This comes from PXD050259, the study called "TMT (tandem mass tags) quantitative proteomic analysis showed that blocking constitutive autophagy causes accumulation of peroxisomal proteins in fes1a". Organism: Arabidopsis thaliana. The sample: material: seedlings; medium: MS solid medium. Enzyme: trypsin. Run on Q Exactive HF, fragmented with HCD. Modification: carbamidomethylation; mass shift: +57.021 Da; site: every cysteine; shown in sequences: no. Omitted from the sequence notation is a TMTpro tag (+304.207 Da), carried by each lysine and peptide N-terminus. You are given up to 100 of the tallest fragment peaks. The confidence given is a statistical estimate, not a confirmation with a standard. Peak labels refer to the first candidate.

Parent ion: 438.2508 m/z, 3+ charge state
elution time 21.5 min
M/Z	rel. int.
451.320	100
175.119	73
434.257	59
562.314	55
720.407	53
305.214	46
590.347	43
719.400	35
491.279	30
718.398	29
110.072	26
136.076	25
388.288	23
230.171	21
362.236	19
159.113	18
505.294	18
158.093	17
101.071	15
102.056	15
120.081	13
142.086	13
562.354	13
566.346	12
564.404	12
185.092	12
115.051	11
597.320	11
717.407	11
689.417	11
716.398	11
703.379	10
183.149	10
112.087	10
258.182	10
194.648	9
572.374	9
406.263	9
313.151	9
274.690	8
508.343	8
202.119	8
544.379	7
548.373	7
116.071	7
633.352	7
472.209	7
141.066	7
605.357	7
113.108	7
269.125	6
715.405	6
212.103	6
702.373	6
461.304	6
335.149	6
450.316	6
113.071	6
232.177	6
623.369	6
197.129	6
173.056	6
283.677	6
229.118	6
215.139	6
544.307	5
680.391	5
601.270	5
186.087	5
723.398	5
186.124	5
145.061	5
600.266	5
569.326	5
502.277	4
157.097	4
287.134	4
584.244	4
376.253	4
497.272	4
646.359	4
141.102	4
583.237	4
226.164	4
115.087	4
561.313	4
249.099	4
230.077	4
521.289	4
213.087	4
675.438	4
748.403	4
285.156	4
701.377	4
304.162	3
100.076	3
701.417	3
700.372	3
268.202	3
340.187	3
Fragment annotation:
451.320	y1 +K
226.164	y1(2+)
566.346	y2 +D
283.677	y2(2+)
623.369	y3 +G
680.391	y4 +G
434.257	b1 +E
505.294	b2 +A
562.314	b3 +G
633.352	b4 +A
605.357	y3-H2O
544.307	b3-H2O
406.263	a1
186.087	internal GAG
230.077	internal GGD
102.056	imm E
305.214	whole tag
Proposed peptide: EAGAGGDK
Certainty: 99%
Formula: C43[13C]14H95N11[15N]4O19
Calculated mass: 1311.7280 Da
Precursor error: +2.0 ppm
Share of listed intensity explained: 29%
Bond coverage: 7 of 7
Neutral mass: 1311.731 Da
Order taken from the database: none